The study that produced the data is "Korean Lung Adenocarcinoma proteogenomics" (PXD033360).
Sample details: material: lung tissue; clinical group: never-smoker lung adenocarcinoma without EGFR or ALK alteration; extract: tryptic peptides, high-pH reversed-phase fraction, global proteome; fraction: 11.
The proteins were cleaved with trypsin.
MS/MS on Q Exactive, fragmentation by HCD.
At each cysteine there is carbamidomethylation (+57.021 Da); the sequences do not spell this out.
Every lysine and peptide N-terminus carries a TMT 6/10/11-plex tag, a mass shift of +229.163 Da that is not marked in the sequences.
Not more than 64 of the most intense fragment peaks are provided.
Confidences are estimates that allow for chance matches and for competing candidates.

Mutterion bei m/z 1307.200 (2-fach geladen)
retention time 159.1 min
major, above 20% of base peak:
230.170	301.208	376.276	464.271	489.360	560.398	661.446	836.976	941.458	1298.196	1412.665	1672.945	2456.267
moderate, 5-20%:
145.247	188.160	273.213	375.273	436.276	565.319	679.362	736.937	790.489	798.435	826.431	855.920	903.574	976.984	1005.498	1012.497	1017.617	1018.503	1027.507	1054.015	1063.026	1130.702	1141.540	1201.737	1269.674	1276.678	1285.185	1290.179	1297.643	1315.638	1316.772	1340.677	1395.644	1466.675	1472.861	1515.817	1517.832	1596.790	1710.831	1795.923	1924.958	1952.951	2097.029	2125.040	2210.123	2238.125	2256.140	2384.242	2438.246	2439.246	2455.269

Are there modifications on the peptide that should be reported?
Negative.

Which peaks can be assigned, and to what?
376.28 (y1), 489.36 (y2), 560.40 (y3), 661.45 (y4), 790.49 (y5), 903.57 (y6), 1017.62 (y7), 1130.70 (y8), 1201.74 (y9), 1316.77 (y10), 1472.86 (y11), 736.94 (y11^2), 1672.95 (y13), 836.98 (y13^2), 301.21 (b1), 464.27 (b2), 565.32 (b3), 679.36 (b4), 826.43 (b5), 941.46 (b6), 1012.50 (b7), 1141.54 (b8), 1297.64 (b9), 1412.67 (b10), 1596.79 (b12), 1710.83 (b13), 855.92 (b13^2), 1952.95 (b15), 976.98 (b15^2), 1027.51 (b16^2), 2125.04 (b17), 1063.03 (b17^2), 2238.13 (b18), 1395.64 (b10-17), 1466.68 (b11-17), 1018.50 (b16-18^2), 1054.02 (b17-18^2), 273.21 (a1), 436.28 (a2), 798.44 (a5), 1924.96 (a15), 2210.12 (a18), 1298.20 (precursor-18^2), 230.17 (whole tag)

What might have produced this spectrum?
AYTNFDAERDALNIETAIK
Estimated confidence: near certain

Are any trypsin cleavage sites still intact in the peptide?
Missed cleavage count: 1; located after R9.

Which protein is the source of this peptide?
Annexin A2 (ANXA2, P07355), residues 29 to 47; number of other genes with the same peptide: 1.